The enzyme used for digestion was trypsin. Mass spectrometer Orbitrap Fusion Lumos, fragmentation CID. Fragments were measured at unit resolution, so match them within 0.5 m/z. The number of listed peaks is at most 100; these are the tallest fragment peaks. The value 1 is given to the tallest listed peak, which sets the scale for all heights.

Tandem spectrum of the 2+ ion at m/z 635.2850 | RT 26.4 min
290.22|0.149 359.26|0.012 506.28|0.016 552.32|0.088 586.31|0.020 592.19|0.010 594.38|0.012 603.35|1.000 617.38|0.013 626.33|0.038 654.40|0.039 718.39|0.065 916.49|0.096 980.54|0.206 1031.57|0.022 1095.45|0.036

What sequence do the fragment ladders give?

Precursor at m/z 635.2850 and 2+, hence neutral mass 1268.555 Da.

Take a proton (1.007) as the start and read the b series from the N-terminus:
b1 359.26: +358.25 = E with the terminal +229.16
b2 506.28: +147.02 = tentatively F, or M(+15.99)
b3 603.35: +97.07 = P
b4 718.39: +115.04 = D
b6 980.54: +262.15 = a mass that would fit D + F, or D + M(+15.99), or M + M, or V + Y
b7 1095.45: +114.91 = D
Last b ion to MH+ minus water: 156.10 = R

Partial sequence: (+229.16)-E<147.02>PD<262.15>DR.

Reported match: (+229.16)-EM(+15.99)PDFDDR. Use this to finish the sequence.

147.02 Da is M(+15.99), whose residues add up to 147.035.
262.15 Da is FD, whose residues add up to 262.095.
The peptide's calculated mass is 1268.555 Da.

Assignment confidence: 99%
Fragment ions:
290.22,y_2
552.32,y_4
359.26,b_1
506.28,b_2
603.35,b_3
718.39,b_4
980.54,b_6
1095.45,b_7
586.31,b_3-NH3
626.33,precursor-H2O++